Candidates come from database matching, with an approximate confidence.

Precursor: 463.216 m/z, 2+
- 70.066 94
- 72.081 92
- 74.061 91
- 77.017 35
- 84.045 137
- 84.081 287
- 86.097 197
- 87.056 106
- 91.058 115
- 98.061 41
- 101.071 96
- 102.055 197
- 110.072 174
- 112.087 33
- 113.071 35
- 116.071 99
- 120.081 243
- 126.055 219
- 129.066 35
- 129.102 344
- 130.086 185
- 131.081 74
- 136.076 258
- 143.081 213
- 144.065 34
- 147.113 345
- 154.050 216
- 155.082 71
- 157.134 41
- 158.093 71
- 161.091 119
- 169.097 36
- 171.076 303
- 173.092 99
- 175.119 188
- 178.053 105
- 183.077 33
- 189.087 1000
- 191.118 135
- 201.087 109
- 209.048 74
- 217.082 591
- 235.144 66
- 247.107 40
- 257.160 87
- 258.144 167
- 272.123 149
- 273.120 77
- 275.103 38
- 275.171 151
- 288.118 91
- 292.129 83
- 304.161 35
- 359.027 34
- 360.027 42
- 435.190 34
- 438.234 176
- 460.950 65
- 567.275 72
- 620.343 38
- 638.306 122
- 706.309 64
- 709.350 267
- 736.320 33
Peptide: SEAAEYQK (confidence 99%)
Mods: none
Formula: C39H60N10O16
Theoretical neutral mass: 924.4189 Da
Share of listed intensity explained: 52%
Bonds covered: 6 of 7
Neutral mass: 924.417 Da
Stretches of unproven order: S1-E2
What each peak is:
- 70.066 94 (unknown)
- 72.081 92 (unknown)
- 74.061 91 (unknown)
- 77.017 35 (unknown)
- 84.045 137 (Imm-E-H2O)
- 84.081 287 (Imm-K-NH3)
- 86.097 197 (unknown)
- 87.056 106 (unknown)
- 91.058 115 (unknown)
- 98.061 41 (unknown)
- 101.071 96 (Imm-Q)
- 102.055 197 (Imm-E)
- 110.072 174 (unknown)
- 112.087 33 (unknown)
- 113.071 35 (unknown)
- 116.071 99 (unknown)
- 120.081 243 (unknown)
- 126.055 219 (unknown)
- 129.066 35 (unknown)
- 129.102 344 (y1-H2O)
- 130.086 185 (y1-NH3)
- 131.081 74 (unknown)
- 136.076 258 (Imm-Y)
- 143.081 213 (unknown)
- 144.065 34 (unknown)
- 147.113 345 (y1)
- 154.050 216 (unknown)
- 155.082 71 (unknown)
- 157.134 41 (unknown)
- 158.093 71 (unknown)
- 161.091 119 (unknown)
- 169.097 36 (unknown)
- 171.076 303 (unknown)
- 173.092 99 (unknown)
- 175.119 188 (unknown)
- 178.053 105 (unknown)
- 183.077 33 (unknown)
- 189.087 1000 (a2)
- 191.118 135 (unknown)
- 201.087 109 (unknown)
- 209.048 74 (unknown)
- 217.082 591 (b2)
- 235.144 66 (unknown)
- 247.107 40 (unknown)
- 257.160 87 (y2-H2O)
- 258.144 167 (y2-NH3)
- 272.123 149 (EAA internal)
- 273.120 77 (unknown)
- 275.103 38 (unknown)
- 275.171 151 (y2)
- 288.118 91 (b3)
- 292.129 83 (unknown)
- 304.161 35 (unknown)
- 359.027 34 (unknown)
- 360.027 42 (unknown)
- 435.190 34 (AAEY internal)
- 438.234 176 (y3)
- 460.950 65 (unknown)
- 567.275 72 (y4)
- 620.343 38 (unknown)
- 638.306 122 (unknown)
- 706.309 64 (unknown)
- 709.350 267 (y6)
- 736.320 33 (unknown)

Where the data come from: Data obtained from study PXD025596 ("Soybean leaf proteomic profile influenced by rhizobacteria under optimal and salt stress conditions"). This one is from Glycine max. Sample details: material: leaf; setting: growth chamber, vermiculite; time: 28 days after planting. Digested with trypsin. Acquired on Q Exactive HF.